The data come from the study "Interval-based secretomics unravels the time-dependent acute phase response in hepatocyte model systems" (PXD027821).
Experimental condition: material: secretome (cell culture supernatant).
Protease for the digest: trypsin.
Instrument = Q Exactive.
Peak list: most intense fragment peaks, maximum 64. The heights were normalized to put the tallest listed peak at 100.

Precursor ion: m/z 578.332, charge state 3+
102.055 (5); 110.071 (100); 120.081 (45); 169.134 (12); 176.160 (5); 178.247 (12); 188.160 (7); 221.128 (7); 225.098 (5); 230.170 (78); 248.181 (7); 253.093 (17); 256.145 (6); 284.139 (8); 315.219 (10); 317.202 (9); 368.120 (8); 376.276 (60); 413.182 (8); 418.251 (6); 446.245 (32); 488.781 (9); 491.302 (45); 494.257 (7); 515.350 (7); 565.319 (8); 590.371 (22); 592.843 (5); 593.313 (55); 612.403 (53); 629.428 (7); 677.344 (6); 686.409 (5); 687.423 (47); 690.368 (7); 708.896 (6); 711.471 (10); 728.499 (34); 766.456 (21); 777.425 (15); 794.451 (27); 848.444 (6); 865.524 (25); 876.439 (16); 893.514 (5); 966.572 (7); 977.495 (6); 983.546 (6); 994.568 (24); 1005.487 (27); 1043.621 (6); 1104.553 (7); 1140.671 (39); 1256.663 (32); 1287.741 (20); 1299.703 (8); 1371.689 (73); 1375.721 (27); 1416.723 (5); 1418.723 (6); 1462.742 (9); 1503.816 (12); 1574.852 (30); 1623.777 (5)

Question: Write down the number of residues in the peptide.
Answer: Length: 10 residues.

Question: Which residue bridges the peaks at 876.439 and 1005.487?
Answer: The separation is 129.048, consistent with glutamate (E) at residue mass 129.043.

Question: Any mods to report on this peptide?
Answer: Yes, the following: a TMT 6/10/11-plex tag on the N-terminus and a TMT 6/10/11-plex tag on K10.

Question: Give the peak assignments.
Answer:
y1 +K[+229.1629]: 376.276
y3 +PR: 629.428
y3(2+): 315.219
y4 +V: 728.499
y6 +WE: 1043.621
y7 +P: 1140.671
y8 +F: 1287.741
y9(2+) +E: 708.896
b1 +[+229.1629]-S: 317.202
b2 +E: 446.245
b3 +F: 593.313
b4 +P: 690.368
b5 +W: 876.439
b6 +E: 1005.487
b7 +V: 1104.553
y2-NH3: 515.350
y3-NH3: 612.403
y4-NH3: 711.471
a2: 418.251
a3: 565.319
a6: 977.495
internal PWE: 413.182
Imm-E: 102.055
Imm-F: 120.081
cleaved tag: 230.170

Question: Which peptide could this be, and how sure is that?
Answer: [+229.1629]-SEFPWEVPRK[+229.1629]
P(correct): 99%
Runners-up: none close

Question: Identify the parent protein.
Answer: S-adenosylmethionine synthase isoform type-1 (MAT1A, Q00266), residues 383 to 392.

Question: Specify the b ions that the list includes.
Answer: b1, b2, b3, b4, b5, b6 and b7.

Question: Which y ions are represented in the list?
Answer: y1, y3, y4, y6, y7, y8 and y9.